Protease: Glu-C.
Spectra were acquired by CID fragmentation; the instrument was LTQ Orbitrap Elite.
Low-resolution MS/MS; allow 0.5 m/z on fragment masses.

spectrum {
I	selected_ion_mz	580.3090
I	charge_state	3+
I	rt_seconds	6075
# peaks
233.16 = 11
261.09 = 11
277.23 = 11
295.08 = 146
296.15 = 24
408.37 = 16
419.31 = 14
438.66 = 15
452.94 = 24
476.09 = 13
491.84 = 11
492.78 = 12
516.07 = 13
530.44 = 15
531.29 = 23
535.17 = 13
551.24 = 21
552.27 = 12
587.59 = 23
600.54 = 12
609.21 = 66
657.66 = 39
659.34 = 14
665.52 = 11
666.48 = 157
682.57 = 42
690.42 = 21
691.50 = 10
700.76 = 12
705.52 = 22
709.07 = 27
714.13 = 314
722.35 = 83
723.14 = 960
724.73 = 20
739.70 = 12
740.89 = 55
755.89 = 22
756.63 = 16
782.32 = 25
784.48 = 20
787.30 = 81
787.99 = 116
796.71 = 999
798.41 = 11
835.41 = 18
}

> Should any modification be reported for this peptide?
No, none to report.

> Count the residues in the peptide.
It has 15 residues.

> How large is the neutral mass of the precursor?
1737.905 Da, which is the difference m/z − 1.00728 multiplied by 3.

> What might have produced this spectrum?
- DIKQASNFLRGTIFE (0.99)

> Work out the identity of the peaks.
796.71 (b_14++), 723.14 (b_13++), 714.13 (b_13-H2O++), 666.48 (b_12++), 295.08 (y_2+), 722.35 (y_6+), 787.30 (b_14-H2O++), 452.94 (b_8++), 587.59 (b_10++), 755.89 (y_13++)

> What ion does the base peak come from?
m/z 796.71 is labelled b_14++, which refers to the first 14 residues (DIKQASNFLRGTIF), charge 2+.

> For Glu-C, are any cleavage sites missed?
No missed cleavages.

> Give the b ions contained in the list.
b8, b10, b12, b13 and b14.